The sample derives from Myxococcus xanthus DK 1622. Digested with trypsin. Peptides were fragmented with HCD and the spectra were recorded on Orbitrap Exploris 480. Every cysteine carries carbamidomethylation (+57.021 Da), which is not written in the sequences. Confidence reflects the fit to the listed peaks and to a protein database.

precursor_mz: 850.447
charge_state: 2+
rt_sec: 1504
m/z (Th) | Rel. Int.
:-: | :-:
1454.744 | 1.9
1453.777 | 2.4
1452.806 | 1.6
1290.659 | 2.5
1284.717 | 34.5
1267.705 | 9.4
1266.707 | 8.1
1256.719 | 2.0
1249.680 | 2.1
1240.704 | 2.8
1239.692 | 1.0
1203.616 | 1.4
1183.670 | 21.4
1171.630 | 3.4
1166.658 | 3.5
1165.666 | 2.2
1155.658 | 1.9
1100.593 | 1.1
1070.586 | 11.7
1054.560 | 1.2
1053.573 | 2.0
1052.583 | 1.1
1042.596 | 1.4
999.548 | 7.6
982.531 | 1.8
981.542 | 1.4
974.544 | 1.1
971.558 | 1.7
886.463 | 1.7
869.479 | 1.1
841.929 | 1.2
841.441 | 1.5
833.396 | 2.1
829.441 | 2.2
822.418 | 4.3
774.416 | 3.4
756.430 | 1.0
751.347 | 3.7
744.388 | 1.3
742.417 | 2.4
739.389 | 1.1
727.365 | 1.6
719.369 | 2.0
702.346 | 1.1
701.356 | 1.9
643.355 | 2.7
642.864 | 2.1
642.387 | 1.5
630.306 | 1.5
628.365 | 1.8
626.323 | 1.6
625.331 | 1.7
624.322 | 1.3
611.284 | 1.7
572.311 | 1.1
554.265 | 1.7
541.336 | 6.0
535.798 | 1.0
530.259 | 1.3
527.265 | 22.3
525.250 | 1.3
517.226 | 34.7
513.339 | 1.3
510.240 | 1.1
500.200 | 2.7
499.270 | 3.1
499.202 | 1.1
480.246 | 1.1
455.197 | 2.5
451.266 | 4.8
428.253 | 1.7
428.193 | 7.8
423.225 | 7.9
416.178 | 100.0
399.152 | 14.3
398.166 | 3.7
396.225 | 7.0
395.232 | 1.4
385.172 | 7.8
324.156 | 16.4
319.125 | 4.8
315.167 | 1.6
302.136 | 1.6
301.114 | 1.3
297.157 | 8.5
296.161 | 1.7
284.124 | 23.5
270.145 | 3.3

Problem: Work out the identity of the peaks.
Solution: 270.145 [internal TPA]; 284.124 [internal PAD]; 297.157 [b3-H2O]; 301.114 [y3-H2O]; 315.167 [b3]; 319.125 [y3]; 385.172 [internal TPAD]; 398.166 [y4-H2O]; 399.152 [y4-NH3]; 416.178 [y4]; 428.253 [b4]; 500.200 [y5-NH3]; 513.339 [a5]; 517.226 [y5]; 535.798 [b11²⁺]; 541.336 [b5]; 628.365 [b6]; 630.306 [y6]; 642.864 [b13²⁺]; 742.417 [b7]; 829.441 [b8]; 841.441 [precursor-H2O²⁺]; 841.929 [precursor-NH3²⁺]; 886.463 [b9]; 971.558 [a10]; 981.542 [b10-H2O]; 982.531 [b10-NH3]; 999.548 [b10]; 1042.596 [a11]; 1052.583 [b11-H2O]; 1070.586 [b11]; 1165.666 [b12-H2O]; 1183.670 [b12]; 1256.719 [a13]; 1266.707 [b13-H2O]; 1267.705 [b13-H2O iso1]; 1284.717 [b13]; 1452.806 [b15]

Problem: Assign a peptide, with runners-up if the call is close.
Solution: GKELLSNSGLAITPADN
Confidence: 0.99

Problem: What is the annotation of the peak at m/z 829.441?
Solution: At m/z 829.441 the ion is b8, which denotes the first 8 residues (GKELLSNS), charge 1+.

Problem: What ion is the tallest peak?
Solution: The ion at m/z 416.178 is y4, corresponding to the last 4 residues (PADN), charge 1+.